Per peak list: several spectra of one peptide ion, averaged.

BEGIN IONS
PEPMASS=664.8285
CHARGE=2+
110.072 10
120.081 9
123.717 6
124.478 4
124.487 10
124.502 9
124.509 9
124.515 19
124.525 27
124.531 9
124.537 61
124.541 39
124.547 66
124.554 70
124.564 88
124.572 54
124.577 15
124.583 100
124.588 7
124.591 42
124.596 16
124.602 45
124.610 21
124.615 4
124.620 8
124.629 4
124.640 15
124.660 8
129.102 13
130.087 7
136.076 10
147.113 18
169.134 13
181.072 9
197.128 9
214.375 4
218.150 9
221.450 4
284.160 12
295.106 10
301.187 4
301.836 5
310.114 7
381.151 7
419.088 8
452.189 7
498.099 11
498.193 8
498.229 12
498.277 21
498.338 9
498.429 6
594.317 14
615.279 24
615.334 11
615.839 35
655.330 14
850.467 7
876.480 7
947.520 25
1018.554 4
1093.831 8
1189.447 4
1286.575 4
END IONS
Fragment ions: 147.113 y1 | 218.150 y2 | 850.467 y7 | 947.520 y8 | 295.106 b2 | 129.102 y1-H2O | 130.087 y1-NH3 | 197.128 b2-H3PO4 | 284.160 b3-H3PO4 | 615.839 precursor-H3PO4²⁺ | 136.076 Y immonium
Shortlist:
1. T[Phospho]LSPYLQEVAK [70%]
2. TLS[Phospho]PYLQEVAK [15%]
Same sequence; the site is what is uncertain.
Protein: Peptide chain release factor RF3 (prfC, P0A7I4)
Taxon: Escherichia coli

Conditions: The origin of the sample is Escherichia coli. The technique used to fragment the peptides was HCD.